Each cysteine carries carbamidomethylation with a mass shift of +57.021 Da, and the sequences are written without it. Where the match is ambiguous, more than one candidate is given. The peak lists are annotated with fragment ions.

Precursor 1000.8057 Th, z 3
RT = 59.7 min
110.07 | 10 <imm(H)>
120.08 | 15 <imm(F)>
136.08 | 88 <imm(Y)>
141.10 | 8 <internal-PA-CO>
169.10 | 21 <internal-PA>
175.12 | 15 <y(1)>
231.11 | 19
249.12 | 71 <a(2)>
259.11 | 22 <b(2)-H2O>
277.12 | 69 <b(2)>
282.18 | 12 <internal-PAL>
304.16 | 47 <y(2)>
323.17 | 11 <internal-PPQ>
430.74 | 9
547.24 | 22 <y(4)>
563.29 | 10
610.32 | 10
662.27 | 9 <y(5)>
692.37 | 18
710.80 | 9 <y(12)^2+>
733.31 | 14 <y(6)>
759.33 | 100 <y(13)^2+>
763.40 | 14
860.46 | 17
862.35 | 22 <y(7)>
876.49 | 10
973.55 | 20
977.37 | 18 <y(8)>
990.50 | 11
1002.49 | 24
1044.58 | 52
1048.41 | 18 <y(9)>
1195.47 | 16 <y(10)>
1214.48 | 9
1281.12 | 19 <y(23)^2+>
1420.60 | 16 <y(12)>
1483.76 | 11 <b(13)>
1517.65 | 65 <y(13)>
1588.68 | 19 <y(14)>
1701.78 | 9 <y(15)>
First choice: EFYPALAEQLHLAPPQFADEADQDER - near certain, 99%
Molecular formula: C134H194N34O45

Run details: Enzyme: trypsin. The spectra come from Q Exactive, and fragmentation was by HCD.